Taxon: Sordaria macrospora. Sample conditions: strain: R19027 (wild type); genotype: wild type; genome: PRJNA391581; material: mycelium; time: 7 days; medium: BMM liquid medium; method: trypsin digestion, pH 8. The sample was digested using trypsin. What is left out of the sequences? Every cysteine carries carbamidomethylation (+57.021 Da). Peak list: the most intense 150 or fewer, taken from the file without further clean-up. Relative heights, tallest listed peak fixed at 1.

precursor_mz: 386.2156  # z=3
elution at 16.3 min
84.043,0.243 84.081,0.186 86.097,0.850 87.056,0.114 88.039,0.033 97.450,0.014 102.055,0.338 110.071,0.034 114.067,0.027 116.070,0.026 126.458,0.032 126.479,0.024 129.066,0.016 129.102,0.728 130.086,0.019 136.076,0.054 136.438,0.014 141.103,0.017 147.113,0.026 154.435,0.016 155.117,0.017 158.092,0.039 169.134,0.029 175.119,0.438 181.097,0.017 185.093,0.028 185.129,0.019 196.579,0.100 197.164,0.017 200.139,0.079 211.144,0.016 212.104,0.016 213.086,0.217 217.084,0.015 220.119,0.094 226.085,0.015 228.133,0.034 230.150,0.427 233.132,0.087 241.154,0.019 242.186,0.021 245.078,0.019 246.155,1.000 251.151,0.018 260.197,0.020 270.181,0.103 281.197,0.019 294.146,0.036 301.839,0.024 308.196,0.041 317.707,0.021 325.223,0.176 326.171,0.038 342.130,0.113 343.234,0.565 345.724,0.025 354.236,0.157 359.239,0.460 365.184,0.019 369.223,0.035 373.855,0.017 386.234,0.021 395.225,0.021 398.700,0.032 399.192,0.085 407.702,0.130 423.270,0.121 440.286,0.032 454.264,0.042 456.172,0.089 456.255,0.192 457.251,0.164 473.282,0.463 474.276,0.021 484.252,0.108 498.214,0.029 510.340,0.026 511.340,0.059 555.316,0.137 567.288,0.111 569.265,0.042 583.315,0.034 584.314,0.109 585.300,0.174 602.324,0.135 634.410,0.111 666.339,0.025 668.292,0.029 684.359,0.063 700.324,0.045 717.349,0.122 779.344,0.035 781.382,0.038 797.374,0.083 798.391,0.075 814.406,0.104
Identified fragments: 84.043 Imm-E-H2O; 84.081 Imm-K-NH3; 86.097 Imm-L/I; 87.056 Imm-N; 88.039 Imm-D; 102.055 Imm-E; 158.092 y1-NH3; 175.119 y1; 185.093 internal PD-CO; 185.129 internal IA; 200.139 internal NI-CO; 211.144 internal IP; 213.086 internal PD; 228.133 internal NI; 230.150 b2; 242.186 internal KI; 245.078 internal DE; 246.155 y2; 325.223 b3-H2O; 326.171 internal IPD; 342.130 internal PDE; 343.234 b3; 359.239 y3; 398.700 y7-H2O²⁺; 399.192 y7-NH3²⁺; 407.702 y7²⁺; 440.286 b4; 454.264 internal KIPD; 456.172 internal PDEN; 456.255 y4-NH3; 473.282 y4; 555.316 b5; 584.314 y5-H2O; 585.300 y5-NH3; 602.324 y5; 666.339 b6-H2O; 684.359 b6; 700.324 y6-NH3; 717.349 y6; 797.374 y7-NH3; 798.391 b7; 814.406 y7
Proposed peptides:
- TKIPDENIAR	secure
Theoretical neutral mass: 1155.6248 Da
Intensity explained: 72%
Bond coverage: 8 of 9
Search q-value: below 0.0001
Source protein: Protein kinase domain-containing protein (SMACR_00176, A0A8S9A4I5)
Position in protein: 105-114
Organism: Sordaria macrospora
Precursor neutral mass: 1155.625 Da